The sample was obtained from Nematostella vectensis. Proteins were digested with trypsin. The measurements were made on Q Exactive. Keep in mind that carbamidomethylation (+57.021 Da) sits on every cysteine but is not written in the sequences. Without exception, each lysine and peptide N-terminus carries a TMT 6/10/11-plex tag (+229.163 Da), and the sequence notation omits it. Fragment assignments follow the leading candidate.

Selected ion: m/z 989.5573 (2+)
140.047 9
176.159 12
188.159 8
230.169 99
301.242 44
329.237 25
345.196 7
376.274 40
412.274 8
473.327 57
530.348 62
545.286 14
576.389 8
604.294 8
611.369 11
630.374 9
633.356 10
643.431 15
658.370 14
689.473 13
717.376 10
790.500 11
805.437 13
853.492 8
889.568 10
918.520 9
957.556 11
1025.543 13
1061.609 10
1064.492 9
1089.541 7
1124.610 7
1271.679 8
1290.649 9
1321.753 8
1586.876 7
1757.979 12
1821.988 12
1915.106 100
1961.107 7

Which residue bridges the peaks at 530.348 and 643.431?
The residue mass of leucine or isoleucine (L/I) is 113.084, which matches the gap of 113.083.

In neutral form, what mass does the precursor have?
Using (m/z − 1.00728) × 2, the mass is 1977.100 Da.

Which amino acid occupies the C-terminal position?
Residue: lysine (K).

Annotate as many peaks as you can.
230.169 tag ion, 301.242 a1, 329.237 b1, 376.274 y1, 412.274 b2-64, 473.327 y2, 530.348 y3, 611.369 b5-64, 643.431 y4, 790.500 y5, 853.492 b7-64, 889.568 y6, 957.556 p-64^2, 1025.543 b9-64, 1061.609 y8, 1089.541 b9, 1124.610 b10-64, 1271.679 b11-64

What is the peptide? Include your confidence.
VM[+15.9949]AGALEGDVFIGPK (0.99)

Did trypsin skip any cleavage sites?
It has none.

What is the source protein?
Beta-centractin (NEMVEDRAFT_v1g159077, A7RID7), residues 47 to 61.